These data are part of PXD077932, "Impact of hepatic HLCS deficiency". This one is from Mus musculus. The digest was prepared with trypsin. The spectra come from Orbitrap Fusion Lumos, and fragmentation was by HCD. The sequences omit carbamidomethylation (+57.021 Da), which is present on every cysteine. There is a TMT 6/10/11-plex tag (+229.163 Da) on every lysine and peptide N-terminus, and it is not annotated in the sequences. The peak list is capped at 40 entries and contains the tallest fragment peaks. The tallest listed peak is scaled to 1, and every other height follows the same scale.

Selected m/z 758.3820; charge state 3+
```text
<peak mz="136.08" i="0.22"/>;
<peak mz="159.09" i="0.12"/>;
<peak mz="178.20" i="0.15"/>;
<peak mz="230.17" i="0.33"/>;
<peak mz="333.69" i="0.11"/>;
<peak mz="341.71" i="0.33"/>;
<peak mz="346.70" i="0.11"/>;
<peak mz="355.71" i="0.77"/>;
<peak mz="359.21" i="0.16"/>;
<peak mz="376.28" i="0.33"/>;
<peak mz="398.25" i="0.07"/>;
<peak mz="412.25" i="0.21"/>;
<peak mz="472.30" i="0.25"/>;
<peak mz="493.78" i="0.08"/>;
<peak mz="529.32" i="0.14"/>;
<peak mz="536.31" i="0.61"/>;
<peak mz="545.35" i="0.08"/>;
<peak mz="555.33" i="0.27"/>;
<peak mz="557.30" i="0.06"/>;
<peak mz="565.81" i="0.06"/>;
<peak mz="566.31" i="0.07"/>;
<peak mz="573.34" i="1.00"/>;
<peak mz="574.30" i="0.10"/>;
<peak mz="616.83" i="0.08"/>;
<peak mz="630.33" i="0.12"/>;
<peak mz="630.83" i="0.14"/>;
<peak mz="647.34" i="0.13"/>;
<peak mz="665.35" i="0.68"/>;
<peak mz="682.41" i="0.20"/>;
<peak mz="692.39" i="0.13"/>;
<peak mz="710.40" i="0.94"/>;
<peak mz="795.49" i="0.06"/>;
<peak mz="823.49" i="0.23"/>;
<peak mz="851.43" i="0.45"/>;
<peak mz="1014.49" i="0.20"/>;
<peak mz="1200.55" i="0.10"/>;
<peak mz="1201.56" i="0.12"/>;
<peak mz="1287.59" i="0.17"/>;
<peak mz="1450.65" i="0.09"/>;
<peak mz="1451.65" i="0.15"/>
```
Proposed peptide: ELTHIYSGEYWECK (0.99)
PTMs: only the fixed ones
Molecular formula: C98[13C]8H155N21[15N]2O30S
Calculated monoisotopic mass: 2272.1240 Da
Matched intensity: 89%
Bonds covered: 13 of 13
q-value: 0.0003
Fragment annotation: 376.28 y1 +K, 536.31 y2 +C, 665.35 y3 +E, 851.43 y4 +W, 1014.49 y5 +Y, 1200.55 y7 +GE, 1287.59 y8 +S, 1450.65 y9 +Y, 359.21 b1 +E, 472.30 b2 +L, 573.34 b3 +T, 710.40 b4 +H, 355.71 b4++, 823.49 b5 +I, 412.25 b5++, 493.78 b6++ +Y, 565.81 b8++ +SG, 630.33 b9++ +E, 647.34 y3-H2O, 555.33 b3-H2O, 692.39 b4-H2O, 346.70 b4-H2O++, 545.35 a3, 682.41 a4, 795.49 a5, 136.08 immonium Y, 159.09 immonium W, 230.17 whole tag, 566.31 b8++ M+1, 630.83 b9++ M+1, 1201.56 y7 M+1, 1451.65 y9 M+1